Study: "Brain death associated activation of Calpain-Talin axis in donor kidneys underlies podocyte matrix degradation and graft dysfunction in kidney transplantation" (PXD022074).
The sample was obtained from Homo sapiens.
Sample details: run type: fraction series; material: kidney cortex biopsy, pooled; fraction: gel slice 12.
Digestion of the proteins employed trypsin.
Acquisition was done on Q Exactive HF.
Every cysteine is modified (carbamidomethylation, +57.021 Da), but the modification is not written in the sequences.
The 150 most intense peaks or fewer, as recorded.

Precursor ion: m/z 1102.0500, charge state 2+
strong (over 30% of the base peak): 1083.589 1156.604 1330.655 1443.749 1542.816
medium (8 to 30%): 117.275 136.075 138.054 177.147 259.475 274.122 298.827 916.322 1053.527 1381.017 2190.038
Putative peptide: CLCNLVLSSPVAQMLAAEAR
Confidence in the match: strong, 90%
Elemental formula: C92H159N27O29S3
Calculated monoisotopic mass: 2202.0959 Da
Precursor mass error: -4.7 ppm
Matched intensity: 51%
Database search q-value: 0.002
Source protein: Chaperone Ric-8A (RIC8A, Q9NPQ8)
Position in protein: 120-139
Organism: Homo sapiens
Order not shown by the fragments: C1-L2, C3-L5, P10-R20
Assigned peaks: 274.122: b2, 1156.604: y11, 1330.655: y13, 1443.749: y14, 1542.816: y15